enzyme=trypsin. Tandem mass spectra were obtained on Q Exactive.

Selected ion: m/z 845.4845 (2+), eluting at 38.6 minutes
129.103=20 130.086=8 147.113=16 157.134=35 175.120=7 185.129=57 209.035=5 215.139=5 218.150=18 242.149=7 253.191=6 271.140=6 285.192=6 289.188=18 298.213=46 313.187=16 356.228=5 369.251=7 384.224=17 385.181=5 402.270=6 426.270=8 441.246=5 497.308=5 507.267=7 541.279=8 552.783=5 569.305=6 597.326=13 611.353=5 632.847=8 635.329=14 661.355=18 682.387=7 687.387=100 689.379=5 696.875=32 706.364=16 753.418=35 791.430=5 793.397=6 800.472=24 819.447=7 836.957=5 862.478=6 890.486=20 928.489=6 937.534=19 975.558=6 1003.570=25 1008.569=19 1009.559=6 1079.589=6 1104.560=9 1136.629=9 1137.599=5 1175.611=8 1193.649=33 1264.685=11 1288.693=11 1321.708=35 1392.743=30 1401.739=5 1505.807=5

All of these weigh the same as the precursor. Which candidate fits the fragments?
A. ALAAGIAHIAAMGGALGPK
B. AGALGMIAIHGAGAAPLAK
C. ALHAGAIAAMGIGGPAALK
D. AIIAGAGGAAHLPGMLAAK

(D)
Matches (b and y ions) = 9 for A, 4 for B, 6 for C and 27 for D.

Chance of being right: 99%
Fragment assignments: y1-H2O (129.10); y1-NH3 (130.09); y1 (147.11); a2 (157.13); b2 (185.13); y2 (218.15); internal-IAG (242.15); y3 (289.19); b3 (298.21); internal-IAGA (313.19); b4 (369.25); y4 (402.27); b5 (426.27); b6 (497.31); internal-PGMLAA (541.28); y13++ (597.33); b8 (611.35); y14++ (632.85); y15++ (661.36); b9 (682.39); y7 (687.39); y16++ (696.88); y8 (800.47); prec-NH3++ (836.96); b11 (890.49); y9 (937.53); b12 (1003.57); y10 (1008.57); y12 (1136.63); y13 (1193.65); y14 (1264.69); b15 (1288.69); y15 (1321.71); y16 (1392.74)